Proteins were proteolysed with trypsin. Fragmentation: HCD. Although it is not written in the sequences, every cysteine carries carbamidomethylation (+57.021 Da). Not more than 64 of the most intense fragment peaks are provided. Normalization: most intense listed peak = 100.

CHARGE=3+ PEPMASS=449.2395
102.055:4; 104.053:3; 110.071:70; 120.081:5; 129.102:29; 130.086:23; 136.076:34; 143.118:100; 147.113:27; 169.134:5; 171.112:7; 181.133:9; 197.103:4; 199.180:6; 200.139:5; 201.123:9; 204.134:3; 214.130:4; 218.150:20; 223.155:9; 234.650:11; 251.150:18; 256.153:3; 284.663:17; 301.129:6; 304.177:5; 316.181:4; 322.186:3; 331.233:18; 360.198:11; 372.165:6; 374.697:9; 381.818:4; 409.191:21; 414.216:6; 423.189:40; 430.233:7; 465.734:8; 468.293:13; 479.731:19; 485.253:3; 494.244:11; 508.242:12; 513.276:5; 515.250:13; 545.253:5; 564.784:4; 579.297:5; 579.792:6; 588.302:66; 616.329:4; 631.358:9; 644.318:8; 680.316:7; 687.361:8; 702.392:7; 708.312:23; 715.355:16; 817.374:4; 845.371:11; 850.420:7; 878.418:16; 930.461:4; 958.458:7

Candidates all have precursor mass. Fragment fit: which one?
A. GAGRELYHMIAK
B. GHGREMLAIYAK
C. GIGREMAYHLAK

Which one? C, GIGREMAYHLAK. The b and y ions that match come to 5 for A, 3 for B and 16 for C.

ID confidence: 0.99
Assigned peaks: y1 +K at 147.113; y2 +A at 218.150; y3 +L at 331.233; y4 +H at 468.293; y4++ at 234.650; y5 +Y at 631.358; y5++ at 316.181; y6 +A at 702.392; y10++ at 588.302; y11+++ +I at 430.233; b2 +GI at 171.112; b5 +GRE at 513.276; b6 +M at 644.318; b7 +A at 715.355; b8 +Y at 878.418; b9++ +H at 508.242; b10++ +L at 564.784; y1-H2O at 129.102; y1-NH3 at 130.086; y2-NH3 at 201.123; y10-H2O++ at 579.297; y10-NH3++ at 579.792; a2 at 143.118; a3 at 200.139; a7 at 687.361; a8 at 850.420; int(GR) at 214.130; int(HL-CO) at 223.155; int(HL) at 251.150; int(YH) at 301.129; int(HLA) at 322.186; int(AYH) at 372.165; int(YHL) at 414.216; int(AYHL) at 485.253; Imm-E at 102.055; Imm-M at 104.053; Imm-H at 110.071; Imm-Y at 136.076